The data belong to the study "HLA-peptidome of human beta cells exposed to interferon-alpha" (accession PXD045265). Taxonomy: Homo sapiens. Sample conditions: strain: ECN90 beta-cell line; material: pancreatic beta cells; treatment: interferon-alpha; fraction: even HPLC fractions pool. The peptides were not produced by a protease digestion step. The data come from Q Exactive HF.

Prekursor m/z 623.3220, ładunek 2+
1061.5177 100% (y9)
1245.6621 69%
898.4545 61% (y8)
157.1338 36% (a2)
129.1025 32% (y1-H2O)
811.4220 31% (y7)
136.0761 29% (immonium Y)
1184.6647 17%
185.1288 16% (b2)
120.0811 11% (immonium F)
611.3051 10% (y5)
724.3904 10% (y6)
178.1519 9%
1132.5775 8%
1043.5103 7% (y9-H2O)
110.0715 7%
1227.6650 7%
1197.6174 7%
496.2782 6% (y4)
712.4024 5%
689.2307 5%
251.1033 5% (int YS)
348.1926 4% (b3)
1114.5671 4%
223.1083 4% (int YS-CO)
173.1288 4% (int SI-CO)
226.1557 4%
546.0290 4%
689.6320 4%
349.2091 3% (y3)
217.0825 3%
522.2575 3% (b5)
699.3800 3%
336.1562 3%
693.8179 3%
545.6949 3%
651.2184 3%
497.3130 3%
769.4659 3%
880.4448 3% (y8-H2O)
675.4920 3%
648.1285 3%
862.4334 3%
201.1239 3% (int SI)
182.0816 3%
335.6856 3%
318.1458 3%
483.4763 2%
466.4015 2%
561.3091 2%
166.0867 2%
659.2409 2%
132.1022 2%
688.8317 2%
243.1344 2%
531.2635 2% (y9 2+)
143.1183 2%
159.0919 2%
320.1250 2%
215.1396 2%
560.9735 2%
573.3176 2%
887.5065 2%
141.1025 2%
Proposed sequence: AIYSSIDFTTK - very strong, 99%
Modified residues: none; Chemical formula: C57H88N12O19; Calculated monoisotopic mass: 1244.6289 Da; Mass error: +0.5 ppm; Share of listed intensity explained: 63%; Backbone bonds with an ion: 7 of 10; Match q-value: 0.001; From protein: Roundabout homolog 2 (ROBO2, Q9HCK4); Measured neutral mass: 1244.629 Da